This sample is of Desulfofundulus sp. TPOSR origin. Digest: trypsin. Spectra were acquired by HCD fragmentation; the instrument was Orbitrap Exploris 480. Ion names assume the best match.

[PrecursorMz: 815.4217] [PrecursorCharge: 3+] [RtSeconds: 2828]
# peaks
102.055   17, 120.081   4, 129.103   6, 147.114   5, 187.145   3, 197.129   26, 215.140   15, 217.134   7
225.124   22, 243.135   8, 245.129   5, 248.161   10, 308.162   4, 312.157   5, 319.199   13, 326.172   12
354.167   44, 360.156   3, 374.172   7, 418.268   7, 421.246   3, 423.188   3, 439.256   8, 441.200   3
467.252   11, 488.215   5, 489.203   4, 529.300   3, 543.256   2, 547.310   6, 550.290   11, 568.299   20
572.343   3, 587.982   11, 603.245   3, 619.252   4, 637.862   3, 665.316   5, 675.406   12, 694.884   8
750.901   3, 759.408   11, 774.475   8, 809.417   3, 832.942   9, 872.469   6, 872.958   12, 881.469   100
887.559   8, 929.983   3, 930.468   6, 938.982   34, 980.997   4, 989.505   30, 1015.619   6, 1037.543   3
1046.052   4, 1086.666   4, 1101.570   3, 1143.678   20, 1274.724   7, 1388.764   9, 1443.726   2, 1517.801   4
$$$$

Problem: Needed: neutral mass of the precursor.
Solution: The calculation (m/z − 1.00728) × 3 returns 2443.243 Da.

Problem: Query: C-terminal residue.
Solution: K, lysine.

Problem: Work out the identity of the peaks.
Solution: 147.114 [y1 +K], 248.161 [y2 +T], 319.199 [y3 +A], 418.268 [y4 +V], 547.310 [y5 +E], 675.406 [y6 +K], 774.475 [y7 +V], 887.559 [y8 +L], 1015.619 [y9 +Q], 1143.678 [y11 +GA], 572.343 [y11++], 1274.724 [y12 +M], 637.862 [y12++], 1388.764 [y13 +N], 694.884 [y13++], 1517.801 [y14 +E], 759.408 [y14++], 872.469 [y16++ +P[Oxidation]L], 929.983 [y17++ +D], 1101.570 [y20++ +ELT], 243.135 [b2 +EI], 129.103 [y1-H2O], 529.300 [y5-H2O], 225.124 [b2-H2O], 354.167 [b3-H2O], 467.252 [b4-H2O], 568.299 [b5-H2O], 102.055 [a1], 215.140 [a2], 809.417 [parent-H2O+++], 488.215 [internal LENM]

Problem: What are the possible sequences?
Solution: EIELTDP[Oxidation]LENMGAQLVKEVATK, probability 0.90

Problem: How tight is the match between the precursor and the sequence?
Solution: Error -3.4 ppm vs. calculated m/z 815.4245.

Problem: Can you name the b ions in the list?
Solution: b2.

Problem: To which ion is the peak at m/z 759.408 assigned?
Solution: At m/z 759.408: y14++, corresponding to the last 14 residues (ENMGAQLVKEVATK), charge 2+.

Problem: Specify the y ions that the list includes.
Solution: y1, y2, y3, y4, y5, y6, y7, y8, y9, y11, y12, y13, y14, y16, y17 and y20.